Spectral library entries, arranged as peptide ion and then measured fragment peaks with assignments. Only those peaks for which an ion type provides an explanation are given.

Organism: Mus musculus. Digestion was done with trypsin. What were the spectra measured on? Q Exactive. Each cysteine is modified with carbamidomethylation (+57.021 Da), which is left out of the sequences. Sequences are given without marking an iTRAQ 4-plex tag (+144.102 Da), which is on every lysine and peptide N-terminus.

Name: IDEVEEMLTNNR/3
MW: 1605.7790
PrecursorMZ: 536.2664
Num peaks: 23
102.055 231 Imm-E
104.053 164 Imm-M
145.108 619 whole tag
158.092 114 y1-NH3
175.119 609 y1
230.198 313 a1
258.194 999 b1
272.136 79 y2-NH3
289.161 68 y2
373.220 327 b2
386.178 82 y3-NH3
403.205 230 y3
474.267 96 a3
487.226 71 y4-NH3
502.263 764 b3
504.252 843 y4
573.338 93 a4
599.327 120 y5-H2O
601.332 473 b4
617.337 547 y5
730.374 561 b5
748.377 287 y6
877.419 131 y7
ID confidence: 99%

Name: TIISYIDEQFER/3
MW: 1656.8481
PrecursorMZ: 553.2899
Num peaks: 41
101.071 39 Imm-Q
102.055 47 Imm-E
120.081 201 Imm-F
136.076 718 Imm-Y
145.108 222 whole tag
158.092 81 y1-NH3
175.119 407 y1
217.082 87 int DE-CO
218.161 37 a1
229.119 52 int ID
245.077 87 int DE
246.157 261 b1
249.123 35 int FE-CO
276.133 36 int QF
277.118 53 int FE
286.151 49 y2-H2O
287.134 37 y2-NH3
304.161 99 y2
331.246 81 a2
355.123 31 int DEQ-H2O
359.241 480 b2
373.134 41 int DEQ
434.201 52 y3-NH3
444.329 119 a3
451.229 269 y3
472.325 438 b3
541.347 999 b4-H2O
559.357 421 b4
561.276 48 y4-H2O
562.262 86 y4-NH3
579.289 267 y4
690.321 105 y5-H2O
694.425 38 a5
704.410 337 b5-H2O
708.331 426 y5
722.420 95 b5
805.346 45 y6-H2O
806.338 56 y6-NH3
823.358 876 y6
936.435 124 y7
950.534 35 b7
ID confidence: 99%

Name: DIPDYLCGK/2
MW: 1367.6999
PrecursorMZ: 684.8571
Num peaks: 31
133.043 11 Imm-C(cam)
136.076 45 Imm-Y
145.108 100 whole tag
185.092 24 int PD-CO
213.087 161 int PD
249.159 19 int YL-CO
251.102 11 int DY-CO
260.136 999 b1
277.155 10 int YL
279.097 13 int DY
291.215 208 y1
326.171 12 int IPD
345.225 128 a2
348.236 295 y2
373.220 181 b2
376.150 162 int PDY
470.273 11 b3
489.235 42 int IPDY
490.254 15 y3-H2O
491.239 32 y3-NH3
508.267 449 y3
585.300 108 b4
621.352 180 y4
720.368 18 a5
748.364 31 b5
784.415 257 y5
882.415 12 y6-NH3
899.442 111 y6
978.486 14 y7-H2O
996.495 391 y7
1109.579 37 y8
ID confidence: 99%

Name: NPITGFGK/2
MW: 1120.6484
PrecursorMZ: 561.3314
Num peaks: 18
120.081 360 Imm-F
145.108 768 whole tag
231.157 209 a1
259.152 692 b1
291.215 812 y1
348.237 583 y2
356.206 58 b2
441.294 72 a3
469.290 122 b3
495.305 305 y3
552.328 608 y4
570.339 46 b4
609.349 49 b5-H2O
635.365 134 y5-H2O
653.375 999 y5
766.459 190 y6
845.503 92 y7-H2O
863.512 910 y7
ID confidence: 99%

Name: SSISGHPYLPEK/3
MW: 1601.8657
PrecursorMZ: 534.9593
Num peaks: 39
110.071 329 Imm-H
136.076 36 Imm-Y
145.108 100 whole tag
199.108 13 int PE-CO
204.146 14 a1
227.103 12 int PE
232.141 43 b1
233.128 382 int PY-CO
235.119 19 int HP
259.159 67 y3++
261.123 316 int PY
282.120 11 int SGH
291.215 427 y1
301.163 13 b2-H2O
319.173 92 b2
357.188 297 b6++
374.207 52 int PYL
402.247 67 y2-H2O
404.263 109 a3
405.714 59 b7++
414.247 30 b3-H2O
420.258 140 y2
432.257 121 b3
445.758 11 y6++
487.247 64 b8++
491.294 14 a4
499.300 23 y3-H2O
501.279 82 b4-H2O
517.310 999 y3
519.287 68 b4
548.316 13 a5
558.300 180 b5-H2O
576.311 336 b5
612.385 13 y4-H2O
630.395 210 y4
685.375 235 a6
713.370 179 b6
793.458 58 y5
890.511 76 y6
ID confidence: 99%

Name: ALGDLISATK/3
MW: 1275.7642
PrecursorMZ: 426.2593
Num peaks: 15
145.108 335 whole tag
188.150 38 a1
216.146 87 b1
291.214 985 y1
329.230 46 b2
374.252 52 y2-H2O
386.250 102 b3
392.262 268 y2
445.289 44 y3-H2O
463.300 87 y3
501.279 999 b4
532.319 56 y4-H2O
550.332 280 y4
586.368 59 a5
614.362 214 b5
ID confidence: 99%